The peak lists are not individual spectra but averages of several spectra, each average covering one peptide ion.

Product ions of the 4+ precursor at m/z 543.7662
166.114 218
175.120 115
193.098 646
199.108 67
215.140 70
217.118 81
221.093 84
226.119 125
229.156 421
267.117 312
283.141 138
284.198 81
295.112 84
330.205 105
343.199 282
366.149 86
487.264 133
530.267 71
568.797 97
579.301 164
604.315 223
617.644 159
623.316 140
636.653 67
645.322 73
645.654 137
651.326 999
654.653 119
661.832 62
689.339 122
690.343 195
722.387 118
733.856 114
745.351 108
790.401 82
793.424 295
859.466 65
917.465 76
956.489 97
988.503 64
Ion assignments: y17 3+ (651.326), a2 (193.098), y10 2+ (604.315), y2 2+ (166.114), y15 3+ (579.301), y16 3+ (617.644), y8 2+ (487.264), y1 (175.120), y13 2+ (733.856), y8-NH3 (956.489), y9 2+ (568.797), b2 (221.093), y14 2+ (790.401), y4-NH3 (530.267), y11 2+ (661.832)
Putative IDs: {"GYTDRIGSDAYNQALSERR": "high"}
Modified residues: none | Molecular formula: C90H142N30O33 | Matched intensity: 49% | Backbone bonds with an ion: 11 of 18 | Order not shown by the fragments: G1-Y2, G7-S8, N12-E17

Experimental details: Species: Escherichia coli. Peptide fragmentation: HCD.